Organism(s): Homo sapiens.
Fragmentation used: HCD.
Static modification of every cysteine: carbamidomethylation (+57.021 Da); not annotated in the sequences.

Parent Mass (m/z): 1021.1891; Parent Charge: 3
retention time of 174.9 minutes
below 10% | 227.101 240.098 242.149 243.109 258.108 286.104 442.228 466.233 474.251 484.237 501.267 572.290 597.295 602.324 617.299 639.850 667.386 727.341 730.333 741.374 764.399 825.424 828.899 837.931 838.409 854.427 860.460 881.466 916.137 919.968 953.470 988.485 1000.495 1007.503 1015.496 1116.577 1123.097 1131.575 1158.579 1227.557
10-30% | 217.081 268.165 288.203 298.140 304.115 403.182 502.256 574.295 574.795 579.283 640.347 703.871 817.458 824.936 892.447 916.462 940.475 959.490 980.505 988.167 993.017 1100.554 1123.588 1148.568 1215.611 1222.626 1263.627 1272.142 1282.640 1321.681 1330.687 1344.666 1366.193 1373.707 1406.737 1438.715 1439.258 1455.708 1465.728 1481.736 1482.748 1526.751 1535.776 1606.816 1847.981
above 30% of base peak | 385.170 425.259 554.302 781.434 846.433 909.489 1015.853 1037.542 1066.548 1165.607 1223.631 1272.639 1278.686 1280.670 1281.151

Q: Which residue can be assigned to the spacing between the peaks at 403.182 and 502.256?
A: The gap equals 99.074 and corresponds to valine (V), which has a residue mass of 99.068.

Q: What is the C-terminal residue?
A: That is arginine (R).

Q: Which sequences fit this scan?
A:
1. VSESVNNSIFHQIAEQLQQQNLEHLR (99%)

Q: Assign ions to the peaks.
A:
217.081 SE internal
240.098 EQ-H2O internal
242.149 QI internal
243.109 QN internal
258.108 EQ internal
286.104 SES-H2O internal
288.203 y2
298.140 b3-H2O
304.115 SES internal
385.170 b4-H2O
403.182 b4
425.259 y3
442.228 QIAE internal
484.237 b5-H2O
502.256 b5
554.302 y4
574.295 y9-H2O^2
574.795 y9-NH3^2
639.850 y10^2
640.347 y10^2 iso1
667.386 y5
703.871 y11^2
730.333 b7
764.399 y6-NH3
781.434 y6
860.460 y14^2
892.447 b16^2
909.489 y7
916.137 y23^3
940.475 b17-NH3^2
988.167 y25^3
993.017 y16^2
1015.496 prec-NH3^3
1037.542 y8
1066.548 y17^2
1123.097 y18^2
1148.568 y9-NH3
1165.607 y9
1223.631 y20^2
1272.142 y21-NH3^2
1272.639 y21-NH3^2 iso1
1278.686 y10
1280.670 y21^2
1321.681 y22-NH3^2
1373.707 y23^2
1406.737 y11
1438.715 b13-NH3
1455.708 b13
1481.736 y25^2
1526.751 b14
1535.776 y12
1606.816 y13
1847.981 y15